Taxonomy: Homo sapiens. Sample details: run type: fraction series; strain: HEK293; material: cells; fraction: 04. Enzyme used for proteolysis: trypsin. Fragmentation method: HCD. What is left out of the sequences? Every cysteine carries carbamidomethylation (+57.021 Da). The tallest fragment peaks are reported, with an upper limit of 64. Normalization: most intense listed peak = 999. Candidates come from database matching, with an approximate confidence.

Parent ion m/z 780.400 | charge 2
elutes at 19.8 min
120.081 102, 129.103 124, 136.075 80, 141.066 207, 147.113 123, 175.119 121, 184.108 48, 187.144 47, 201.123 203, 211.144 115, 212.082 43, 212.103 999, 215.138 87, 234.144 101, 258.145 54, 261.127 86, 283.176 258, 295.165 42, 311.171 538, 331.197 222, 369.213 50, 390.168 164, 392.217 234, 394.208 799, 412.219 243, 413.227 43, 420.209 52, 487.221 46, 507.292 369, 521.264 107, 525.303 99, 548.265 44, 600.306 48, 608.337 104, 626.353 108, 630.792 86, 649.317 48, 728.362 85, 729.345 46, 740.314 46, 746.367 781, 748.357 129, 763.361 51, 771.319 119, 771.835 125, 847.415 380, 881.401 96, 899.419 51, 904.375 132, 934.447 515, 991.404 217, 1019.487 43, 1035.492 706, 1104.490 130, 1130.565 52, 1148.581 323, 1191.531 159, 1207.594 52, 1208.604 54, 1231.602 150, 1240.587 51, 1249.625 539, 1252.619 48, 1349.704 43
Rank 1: (carb)-PAVTLTSTPTQGESK (99%)
Elemental formula: C65H110N18O26
Calculated monoisotopic mass: 1558.7839 Da
Share of listed intensity explained: 71%
Bond coverage: 13 of 14
From protein: Chromodomain-helicase-DNA-binding protein 8 (CHD8, Q9HCK8)
Residues: 271-285
Taxon: Homo sapiens
Precursor neutral mass: 1558.785 Da
Stretches of unproven order: G12-E13
Annotation: 212.103: b(2), 394.208: b(4)-18, 746.367: y(7), 1035.492: y(10), 1249.625: y(12), 311.171: b(3), 934.447: y(9), 847.415: y(8), 507.292: b(5)-18, 1148.581: y(11), 283.176: a(3), 412.219: b(4), 141.066: b(1), 201.123: VT internal, 129.103: y(1)-18, 147.113: y(1), 626.353: b(6), 608.337: b(6)-18, 234.144: y(2), 525.303: b(5), 215.138: TL internal, 728.362: y(7)-18, 1130.565: y(11)-18, 420.209: y(4), 649.317: y(6), 184.108: a(2), 187.144: TL-28 internal, 729.345: y(7)-17, 548.265: y(5)